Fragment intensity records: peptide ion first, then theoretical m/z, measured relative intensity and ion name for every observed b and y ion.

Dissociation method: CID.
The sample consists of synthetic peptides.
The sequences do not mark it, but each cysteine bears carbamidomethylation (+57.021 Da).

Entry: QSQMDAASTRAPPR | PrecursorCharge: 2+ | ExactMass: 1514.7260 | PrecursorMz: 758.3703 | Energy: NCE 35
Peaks
    [272.172, 3] y2
    [369.224, 15] y3
    [440.262, 9] y4
    [463.762, 100] y9^2+
    [521.275, 6] y10^2+
    [650.825, 3] y12^2+
    [661.261, 6] b6
    [694.341, 12] y13^2+
    [697.410, 3] y6
    [732.298, 3] b7
    [926.517, 18] y9
    [1076.479, 3] b10
    [1147.516, 9] b11
    [1244.569, 3] b12

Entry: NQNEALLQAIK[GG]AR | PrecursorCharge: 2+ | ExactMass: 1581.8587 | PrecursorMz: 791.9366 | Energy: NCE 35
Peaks
    [243.109, 4] b2
    [246.156, 5] y2
    [357.152, 6] b3
    [400.741, 2] y6^2+
    [457.283, 2] y7^2+
    [486.194, 9] b4
    [488.294, 39] y3
    [513.825, 5] y8^2+
    [549.343, 3] y9^2+
    [557.231, 11] b5
    [601.378, 21] y4
    [613.864, 5] y10^2+
    [669.362, 4] b11^2+
    [670.315, 12] b6
    [670.886, 15] y11^2+
    [672.415, 29] y5
    [704.881, 11] b12^2+
    [734.915, 38] y12^2+
    [783.400, 64] b7
    [800.474, 35] y6
    [911.458, 6] b8
    [913.558, 36] y7
    [982.495, 100] b9
    [1026.642, 19] y8
    [1095.579, 57] b10
    [1097.679, 21] y9
    [1226.722, 11] y10
    [1337.717, 7] b11
    [1340.765, 5] y11
    [1408.754, 7] b12

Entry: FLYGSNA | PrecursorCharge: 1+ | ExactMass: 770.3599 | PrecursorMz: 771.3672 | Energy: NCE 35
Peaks
    [261.160, 5] b2
    [291.130, 2] y3
    [348.151, 10] y4
    [424.223, 12] b3
    [481.245, 11] b4
    [511.215, 100] y5
    [568.277, 31] b5
    [624.299, 5] y6
    [682.320, 48] b6

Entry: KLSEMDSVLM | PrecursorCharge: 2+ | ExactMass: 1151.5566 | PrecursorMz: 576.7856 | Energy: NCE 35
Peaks
    [242.186, 2] b2
    [263.142, 28] y2
    [362.211, 1] y3
    [445.718, 7] b8^2+
    [449.243, 3] y4
    [458.261, 4] b4
    [502.260, 46] b9^2+
    [564.270, 10] y5
    [589.301, 7] b5
    [695.310, 4] y6
    [704.328, 7] b6
    [791.360, 5] b7
    [890.429, 88] b8
    [911.385, 2] y8
    [1003.513, 100] b9

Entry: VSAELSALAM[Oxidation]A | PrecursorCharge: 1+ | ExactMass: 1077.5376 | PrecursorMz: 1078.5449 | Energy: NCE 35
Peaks
    [421.212, 4] y4
    [492.249, 6] y5
    [500.271, 4] b5
    [579.281, 13] y6
    [587.304, 1] b6
    [658.341, 28] b7
    [692.365, 9] y7
    [771.425, 49] b8
    [821.407, 7] y8
    [842.462, 83] b9
    [892.444, 3] y9
    [979.477, 2] y10
    [989.497, 100] b10

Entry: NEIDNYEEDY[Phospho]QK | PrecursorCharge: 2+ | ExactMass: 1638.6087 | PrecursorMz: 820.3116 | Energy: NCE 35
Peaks
    [244.093, 8] b2
    [275.171, 3] y2
    [357.177, 29] b3
    [446.160, 2] y6^2+
    [472.204, 12] b4
    [518.201, 20] y3
    [527.692, 2] y7^2+
    [584.713, 2] y8^2+
    [586.247, 12] b5
    [633.228, 31] y4
    [642.227, 4] y9^2+
    [698.769, 41] y10^2+
    [749.310, 28] b6
    [762.271, 34] y5
    [763.290, 13] y11^2+
    [878.353, 10] b7
    [891.313, 54] y6
    [1007.395, 6] b8
    [1054.376, 40] y7
    [1122.422, 15] b9
    [1168.419, 44] y8
    [1283.446, 100] y9
    [1365.452, 4] b10
    [1396.530, 52] y10
    [1493.510, 6] b11

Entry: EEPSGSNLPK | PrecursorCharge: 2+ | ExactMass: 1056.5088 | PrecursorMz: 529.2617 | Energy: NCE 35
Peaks
    [244.166, 11] y2
    [259.092, 6] b2
    [357.250, 1] y3
    [400.219, 100] y8^2+
    [443.177, 1] b4
    [471.293, 2] y4
    [558.325, 4] y5
    [615.346, 4] y6
    [702.378, 2] y7
    [799.431, 23] y8
    [814.358, 1] b8

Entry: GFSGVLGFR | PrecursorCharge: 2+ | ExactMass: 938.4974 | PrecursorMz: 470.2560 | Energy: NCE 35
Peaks
    [175.119, 3] y1
    [205.097, 13] b2
    [292.129, 10] b3
    [322.187, 14] y2
    [349.151, 3] b4
    [368.211, 12] y7^2+
    [379.209, 100] y3
    [441.745, 4] y8^2+
    [448.219, 53] b5
    [492.293, 82] y4
    [561.303, 73] b6
    [591.361, 9] y5
    [618.325, 12] b7
    [648.383, 18] y6
    [735.415, 44] y7
    [765.393, 4] b8